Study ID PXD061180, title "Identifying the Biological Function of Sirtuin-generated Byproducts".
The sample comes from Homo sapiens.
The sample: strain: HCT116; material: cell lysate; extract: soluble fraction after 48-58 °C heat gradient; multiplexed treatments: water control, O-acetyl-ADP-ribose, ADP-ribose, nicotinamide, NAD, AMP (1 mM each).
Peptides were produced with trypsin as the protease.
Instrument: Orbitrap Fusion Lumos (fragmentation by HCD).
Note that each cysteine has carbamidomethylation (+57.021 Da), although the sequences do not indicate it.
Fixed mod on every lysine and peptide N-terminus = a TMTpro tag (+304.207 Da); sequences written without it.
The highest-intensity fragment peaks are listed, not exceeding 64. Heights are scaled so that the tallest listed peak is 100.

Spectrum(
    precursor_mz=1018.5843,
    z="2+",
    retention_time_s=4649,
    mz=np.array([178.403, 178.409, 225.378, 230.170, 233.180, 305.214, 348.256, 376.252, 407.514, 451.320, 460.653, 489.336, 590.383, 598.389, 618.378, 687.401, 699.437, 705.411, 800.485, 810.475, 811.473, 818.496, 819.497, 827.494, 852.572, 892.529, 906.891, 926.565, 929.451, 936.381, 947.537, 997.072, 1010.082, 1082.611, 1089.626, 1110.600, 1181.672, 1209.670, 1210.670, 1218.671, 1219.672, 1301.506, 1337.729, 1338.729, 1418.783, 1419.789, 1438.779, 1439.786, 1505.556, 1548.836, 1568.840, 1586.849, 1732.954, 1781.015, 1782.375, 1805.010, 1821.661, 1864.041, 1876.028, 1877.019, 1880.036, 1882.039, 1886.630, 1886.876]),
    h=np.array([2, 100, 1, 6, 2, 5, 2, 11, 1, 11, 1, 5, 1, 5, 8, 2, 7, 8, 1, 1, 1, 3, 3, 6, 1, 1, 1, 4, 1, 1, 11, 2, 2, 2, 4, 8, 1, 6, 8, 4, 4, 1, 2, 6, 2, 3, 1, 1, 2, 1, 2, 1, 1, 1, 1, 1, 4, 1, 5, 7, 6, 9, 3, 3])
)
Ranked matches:
* ALESIEYVQTFK (confidence 99%)
Modifications: only the fixed ones; Formula: C82[13C]14H152N16[15N]4O27; Theoretical neutral mass: 2035.1487 Da; Mass error: +2.6 ppm; Explained intensity: 43%; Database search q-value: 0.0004; From protein: Serine/threonine-protein phosphatase 4 regulatory subunit 3B (PPP4R3B, Q5MIZ7); Position in protein: 662-673
Fragment ions: 305.214 [intact tag], 348.256 [a1], 376.252 [b1], 451.320 [y1], 489.336 [b2], 590.383 [a3], 598.389 [y2], 618.378 [b3], 687.401 [b4-18], 699.437 [y3], 705.411 [b4], 800.485 [b5-18], 810.475 [y4-17], 818.496 [b5], 819.497 [b5 iso1], 827.494 [y4], 926.565 [y5], 947.537 [b6], 1082.611 [a7], 1089.626 [y6], 1110.600 [b7], 1181.672 [a8], 1209.670 [b8], 1210.670 [b8 iso1], 1218.671 [y7], 1219.672 [y7 iso1], 1337.729 [b9], 1418.783 [y9], 1438.779 [b10], 1439.786 [b10 iso1]